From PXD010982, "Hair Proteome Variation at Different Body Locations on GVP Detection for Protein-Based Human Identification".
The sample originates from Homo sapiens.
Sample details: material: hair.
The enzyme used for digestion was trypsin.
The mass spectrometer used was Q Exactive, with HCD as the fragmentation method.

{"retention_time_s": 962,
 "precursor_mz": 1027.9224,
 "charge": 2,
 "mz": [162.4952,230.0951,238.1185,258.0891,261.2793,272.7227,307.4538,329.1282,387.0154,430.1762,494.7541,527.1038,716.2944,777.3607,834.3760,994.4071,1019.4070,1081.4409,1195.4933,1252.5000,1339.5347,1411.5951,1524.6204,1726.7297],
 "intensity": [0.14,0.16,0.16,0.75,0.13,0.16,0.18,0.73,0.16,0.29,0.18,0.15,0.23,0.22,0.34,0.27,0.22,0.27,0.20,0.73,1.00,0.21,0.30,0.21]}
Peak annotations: 777.3607: y7, 834.3760: y8, 994.4071: y9, 1081.4409: y10, 1195.4933: y11, 1252.5000: y12, 1339.5347: y13, 1524.6204: y15, 1726.7297: y17, 258.0891: b2, 329.1282: b3, 430.1762: b4, 716.2944: b7, 230.0951: a2, 1019.4070: p-NH3 2+
Possible peptides:
- PC(cam)ATTNASGNSC(cam)GPC(cam)GTSQK (0.99)
Modifications: carbamidomethylation on C2, carbamidomethylation on C12 and carbamidomethylation on C15; Monoisotopic mass: 2053.8252 Da; Mass error: +2.5 ppm; Intensity explained: 80%; Cleavages seen: 11 of 19; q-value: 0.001; Organism: Homo sapiens; Precursor neutral mass: 2053.830 Da